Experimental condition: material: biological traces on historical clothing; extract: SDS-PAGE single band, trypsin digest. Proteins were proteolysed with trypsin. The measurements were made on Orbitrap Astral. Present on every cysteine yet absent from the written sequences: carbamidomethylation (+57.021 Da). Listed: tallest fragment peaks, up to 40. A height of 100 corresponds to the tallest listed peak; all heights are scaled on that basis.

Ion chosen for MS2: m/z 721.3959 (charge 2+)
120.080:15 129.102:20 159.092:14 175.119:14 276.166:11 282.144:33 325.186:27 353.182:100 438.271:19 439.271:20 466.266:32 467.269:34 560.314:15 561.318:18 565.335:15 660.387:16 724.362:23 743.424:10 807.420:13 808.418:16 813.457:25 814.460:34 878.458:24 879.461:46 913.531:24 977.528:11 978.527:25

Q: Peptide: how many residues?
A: Residue count: 15.

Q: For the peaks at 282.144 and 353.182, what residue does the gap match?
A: Here the gap is 71.038, a match for alanine (A) with its residue mass of 71.037.

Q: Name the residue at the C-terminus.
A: Arginine (R)

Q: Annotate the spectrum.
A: y1 175.119 | y2 276.166 | b3 282.144 | a4 325.186 | b4 353.182 | a5 438.271 | b5 466.266 | y6 560.314 | b6 565.335 | y9-CH4SO 813.457

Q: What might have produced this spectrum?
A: [Gln->pyro-Glu]-QGLALVAM[Oxidation]VGAGVTR
Estimated confidence: 0.99